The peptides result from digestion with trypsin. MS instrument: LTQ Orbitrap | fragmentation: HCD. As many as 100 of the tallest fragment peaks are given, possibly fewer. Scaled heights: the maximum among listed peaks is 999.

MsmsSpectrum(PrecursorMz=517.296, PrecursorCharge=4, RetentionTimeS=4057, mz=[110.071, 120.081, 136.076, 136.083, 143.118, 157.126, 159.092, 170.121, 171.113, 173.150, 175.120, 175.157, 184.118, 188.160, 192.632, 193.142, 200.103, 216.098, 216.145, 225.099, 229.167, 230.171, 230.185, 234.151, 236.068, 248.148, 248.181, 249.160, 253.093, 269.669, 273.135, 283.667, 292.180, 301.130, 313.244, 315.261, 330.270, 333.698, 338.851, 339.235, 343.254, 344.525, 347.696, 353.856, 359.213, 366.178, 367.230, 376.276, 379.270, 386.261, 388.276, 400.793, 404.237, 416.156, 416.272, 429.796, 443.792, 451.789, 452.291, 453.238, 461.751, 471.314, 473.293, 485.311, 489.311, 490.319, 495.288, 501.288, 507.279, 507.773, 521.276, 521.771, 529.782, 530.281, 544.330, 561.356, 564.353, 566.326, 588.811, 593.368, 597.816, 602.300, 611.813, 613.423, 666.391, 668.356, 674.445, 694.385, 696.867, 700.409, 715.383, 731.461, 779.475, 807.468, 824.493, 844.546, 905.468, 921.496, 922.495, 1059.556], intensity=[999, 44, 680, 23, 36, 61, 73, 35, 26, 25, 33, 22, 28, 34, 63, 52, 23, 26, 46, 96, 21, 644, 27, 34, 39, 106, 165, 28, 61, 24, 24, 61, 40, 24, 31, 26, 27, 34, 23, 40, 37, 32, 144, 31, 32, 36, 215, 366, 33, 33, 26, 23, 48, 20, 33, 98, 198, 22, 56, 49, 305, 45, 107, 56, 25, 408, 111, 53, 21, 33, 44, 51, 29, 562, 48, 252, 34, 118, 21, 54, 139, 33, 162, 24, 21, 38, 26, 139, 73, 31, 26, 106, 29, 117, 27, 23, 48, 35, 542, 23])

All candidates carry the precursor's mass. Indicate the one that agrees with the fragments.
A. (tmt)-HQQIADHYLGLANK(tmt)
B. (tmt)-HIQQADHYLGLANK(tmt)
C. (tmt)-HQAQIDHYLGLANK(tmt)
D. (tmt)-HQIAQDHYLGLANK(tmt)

C, sequence (tmt)-HQAQIDHYLGLANK(tmt). Matched b and y ions stand at 20 for A, 18 for B, 24 for C and 21 for D.

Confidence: near certain, 99%
Fragment ions: H immonium (110.071) | Y immonium (136.076) | internal LG-28 (143.118) | internal LG (171.113) | b1^2 (184.118) | internal QA (200.103) | internal DH-28 (225.099) | intact tag (230.171) | b2^2 (248.148) | internal DH (253.093) | internal HY-28 (273.135) | b3^2 (283.667) | internal HY (301.130) | a1 (339.235) | b4^2 (347.696) | b7^3 (353.856) | internal IDH (366.178) | b1 (367.230) | y1 (376.276) | b5^2 (404.237) | internal DHY (416.156) | b6-17^2 (453.238) | b6^2 (461.751) | y2-17 (473.293) | y2 (490.319) | b2 (495.288) | b7-18^2 (521.276) | b7-17^2 (521.771) | b7^2 (530.281) | y3-17 (544.330) | y3 (561.356) | b3 (566.326) | b8^2 (611.813) | a4 (666.391) | b9^2 (668.356) | y4 (674.445) | b4 (694.385) | b10^2 (696.867) | y5 (731.461) | a5 (779.475) | b5 (807.468) | y6 (844.546) | b6-17 (905.468) | b6 (922.495) | b7 (1059.556)